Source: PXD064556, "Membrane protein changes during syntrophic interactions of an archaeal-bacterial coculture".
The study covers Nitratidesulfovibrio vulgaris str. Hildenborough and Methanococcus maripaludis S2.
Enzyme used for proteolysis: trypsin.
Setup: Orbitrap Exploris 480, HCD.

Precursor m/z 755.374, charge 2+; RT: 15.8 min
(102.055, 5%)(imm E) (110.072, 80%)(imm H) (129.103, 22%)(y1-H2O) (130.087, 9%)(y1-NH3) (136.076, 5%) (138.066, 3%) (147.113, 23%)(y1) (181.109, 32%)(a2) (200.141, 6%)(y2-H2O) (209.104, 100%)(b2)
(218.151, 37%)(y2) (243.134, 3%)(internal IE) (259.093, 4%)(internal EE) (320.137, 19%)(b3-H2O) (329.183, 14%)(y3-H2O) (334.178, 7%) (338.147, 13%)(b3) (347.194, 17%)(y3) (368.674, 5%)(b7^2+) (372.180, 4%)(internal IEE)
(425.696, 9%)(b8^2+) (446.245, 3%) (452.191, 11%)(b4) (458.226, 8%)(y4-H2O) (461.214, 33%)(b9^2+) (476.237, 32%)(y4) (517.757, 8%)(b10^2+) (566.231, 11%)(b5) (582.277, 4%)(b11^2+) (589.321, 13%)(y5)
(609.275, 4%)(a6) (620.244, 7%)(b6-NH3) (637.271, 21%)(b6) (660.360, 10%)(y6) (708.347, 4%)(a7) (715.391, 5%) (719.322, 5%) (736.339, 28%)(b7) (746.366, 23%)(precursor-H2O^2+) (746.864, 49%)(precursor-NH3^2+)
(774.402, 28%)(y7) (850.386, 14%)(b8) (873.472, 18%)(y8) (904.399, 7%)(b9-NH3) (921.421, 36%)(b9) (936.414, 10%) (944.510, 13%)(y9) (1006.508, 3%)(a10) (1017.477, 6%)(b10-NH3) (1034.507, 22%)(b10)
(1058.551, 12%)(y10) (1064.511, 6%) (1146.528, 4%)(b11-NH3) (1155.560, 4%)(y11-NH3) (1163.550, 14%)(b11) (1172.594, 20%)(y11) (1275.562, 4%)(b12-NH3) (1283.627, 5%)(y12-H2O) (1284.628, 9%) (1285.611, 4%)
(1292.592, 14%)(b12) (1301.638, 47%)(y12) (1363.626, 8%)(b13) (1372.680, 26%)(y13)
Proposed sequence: HAENNAVNAIEEAK, probability 0.99
Calculated mass: 1508.7219 Da | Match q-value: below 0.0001 | Organism: Methanococcus maripaludis | Observed mass: 1508.733 Da | Order not fixed by the main ion series: none